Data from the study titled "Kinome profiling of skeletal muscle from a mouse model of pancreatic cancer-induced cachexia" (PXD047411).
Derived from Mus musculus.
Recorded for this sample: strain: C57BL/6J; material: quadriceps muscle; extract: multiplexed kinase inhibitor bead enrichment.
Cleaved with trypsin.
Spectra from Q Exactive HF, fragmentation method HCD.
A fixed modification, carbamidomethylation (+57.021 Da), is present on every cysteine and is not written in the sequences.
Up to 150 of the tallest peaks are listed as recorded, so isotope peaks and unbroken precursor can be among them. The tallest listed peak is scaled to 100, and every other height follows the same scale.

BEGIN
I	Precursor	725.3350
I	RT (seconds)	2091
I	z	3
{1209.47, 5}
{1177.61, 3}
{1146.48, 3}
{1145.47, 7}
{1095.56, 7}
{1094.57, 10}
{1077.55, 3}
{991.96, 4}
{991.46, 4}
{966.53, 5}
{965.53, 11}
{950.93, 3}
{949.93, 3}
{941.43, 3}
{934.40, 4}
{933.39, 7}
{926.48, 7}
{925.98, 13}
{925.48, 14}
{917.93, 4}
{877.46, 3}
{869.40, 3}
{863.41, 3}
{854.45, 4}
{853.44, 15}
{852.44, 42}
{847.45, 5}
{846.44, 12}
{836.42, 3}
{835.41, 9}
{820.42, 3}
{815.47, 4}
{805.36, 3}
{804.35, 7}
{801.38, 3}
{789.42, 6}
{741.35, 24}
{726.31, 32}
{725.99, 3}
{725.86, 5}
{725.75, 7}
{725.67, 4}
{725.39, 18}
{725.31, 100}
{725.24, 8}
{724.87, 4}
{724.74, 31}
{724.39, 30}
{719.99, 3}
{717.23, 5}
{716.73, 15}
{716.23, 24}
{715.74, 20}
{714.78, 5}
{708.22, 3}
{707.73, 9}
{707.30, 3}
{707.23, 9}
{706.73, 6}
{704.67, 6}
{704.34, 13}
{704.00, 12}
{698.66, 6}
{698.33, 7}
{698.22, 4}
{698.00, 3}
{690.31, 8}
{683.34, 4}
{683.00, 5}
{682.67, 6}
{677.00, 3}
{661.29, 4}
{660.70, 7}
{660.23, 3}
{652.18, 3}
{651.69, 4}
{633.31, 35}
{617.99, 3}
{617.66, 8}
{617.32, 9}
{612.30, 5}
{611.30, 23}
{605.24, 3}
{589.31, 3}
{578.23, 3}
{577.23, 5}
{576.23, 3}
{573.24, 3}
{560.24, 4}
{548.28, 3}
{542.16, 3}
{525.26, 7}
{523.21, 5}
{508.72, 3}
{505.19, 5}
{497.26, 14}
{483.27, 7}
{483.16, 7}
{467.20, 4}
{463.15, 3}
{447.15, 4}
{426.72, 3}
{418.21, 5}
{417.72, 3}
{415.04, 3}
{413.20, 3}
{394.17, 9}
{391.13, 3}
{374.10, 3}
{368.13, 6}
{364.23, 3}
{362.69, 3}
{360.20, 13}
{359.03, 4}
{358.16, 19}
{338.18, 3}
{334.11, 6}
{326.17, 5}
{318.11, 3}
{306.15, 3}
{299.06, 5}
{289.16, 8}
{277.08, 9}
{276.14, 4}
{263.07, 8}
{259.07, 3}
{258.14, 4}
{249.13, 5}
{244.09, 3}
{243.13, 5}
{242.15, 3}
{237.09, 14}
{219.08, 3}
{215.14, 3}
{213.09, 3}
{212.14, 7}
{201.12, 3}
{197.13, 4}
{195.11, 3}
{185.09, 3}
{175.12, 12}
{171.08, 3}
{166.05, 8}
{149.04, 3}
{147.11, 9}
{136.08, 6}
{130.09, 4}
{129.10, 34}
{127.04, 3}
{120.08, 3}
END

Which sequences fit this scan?
KM(ox)EGDLNEM(ox)EIQLNHANR
Posterior probability: 99%

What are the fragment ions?
852.44: y7
611.30: y5
853.44: y7 isotope
497.26: y4
704.34: precursor-CH4SO³⁺ isotope
360.20: y3
175.12: y1
704.00: precursor-CH4SO³⁺
965.53: y8
1094.57: y9
835.41: y7-NH3
690.31: b6
289.16: y2
933.39: b8
1095.56: y9 isotope
804.35: b7
1145.47: b10-CH4SO
483.27: y8²⁺
212.14: b2-CH4SO
334.11: int M(ox)EG
704.67: precursor-CH4SO³⁺ 2nd isotope
249.13: y4²⁺
612.30: y5 isotope
966.53: y8 isotope
577.23: b5
418.21: y7-NH3²⁺
1209.47: b10
467.20: b8²⁺
917.93: y16-CH4SO²⁺
854.45: y7 2nd isotope
934.40: b8 isotope
276.14: b2
306.15: y5²⁺
362.69: y6²⁺
869.40: b8-CH4SO
605.24: b10²⁺
391.13: int NEM(ox)
836.42: y7-NH3 isotope
1146.48: b10-CH4SO isotope
941.43: y16-NH3²⁺
426.72: y7²⁺
578.23: b5 isotope
949.93: y16²⁺
1077.55: y9-NH3

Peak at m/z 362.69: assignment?
Peak at m/z 362.69, assigned y6²⁺: the last 6 residues (LNHANR), charge 2+.

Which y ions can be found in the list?
y1, y2, y3, y4, y5, y6, y7, y8, y9 and y16.

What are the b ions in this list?
b2, b5, b6, b7, b8 and b10.

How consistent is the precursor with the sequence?
m/z calculated: 725.3370. Resulting error: -2.8 ppm.